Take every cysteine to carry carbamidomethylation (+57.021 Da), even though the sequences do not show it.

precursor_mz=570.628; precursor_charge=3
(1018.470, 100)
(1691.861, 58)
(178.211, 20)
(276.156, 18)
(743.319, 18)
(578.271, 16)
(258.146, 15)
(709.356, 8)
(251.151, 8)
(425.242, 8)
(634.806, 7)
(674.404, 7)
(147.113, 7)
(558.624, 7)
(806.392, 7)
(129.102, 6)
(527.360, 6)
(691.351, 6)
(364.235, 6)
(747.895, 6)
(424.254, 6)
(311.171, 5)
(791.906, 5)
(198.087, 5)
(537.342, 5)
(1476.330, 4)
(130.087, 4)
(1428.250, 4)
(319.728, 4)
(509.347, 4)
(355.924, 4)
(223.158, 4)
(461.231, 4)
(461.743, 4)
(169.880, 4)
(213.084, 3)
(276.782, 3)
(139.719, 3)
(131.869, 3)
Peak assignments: 147.113 (y1), 276.156 (y2), 806.392 (y7), 1018.470 (y9), 578.271 (y10++), 634.806 (y11++), 691.351 (y12++), 747.895 (y13++), 129.102 (y1-H2O), 130.087 (y1-NH3), 258.146 (y2-H2O), 198.087 (b2-H2O), 311.171 (b3-H2O), 424.254 (b4-H2O), 425.242 (b4-NH3), 537.342 (b5-H2O), 674.404 (b6-H2O), 709.356 (b13-NH3++), 223.158 (int(LH-CO)), 251.151 (int(LH)), 364.235 (int(ILH))
Peptide call: QSLILHPDKETGDEK
Probability: 99%
Modified residues: none
Chemical formula: C73H120N20O27
Calculated mass: 1708.8632 Da
Share of listed intensity explained: 62%
Backbone bonds with an ion: 8 of 14
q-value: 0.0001
Measured neutral mass: 1708.862 Da
Order not shown by the fragments: Q1-S2, P7-D8, K9-D13

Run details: Organisms in this study: Spodoptera frugiperda and Trichoplusia ni. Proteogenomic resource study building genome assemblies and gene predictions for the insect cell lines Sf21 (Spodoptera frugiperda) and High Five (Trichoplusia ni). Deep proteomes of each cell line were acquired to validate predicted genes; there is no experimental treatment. Protease used: trypsin. Charge deconvolution was applied to those fragments whose charge was readable.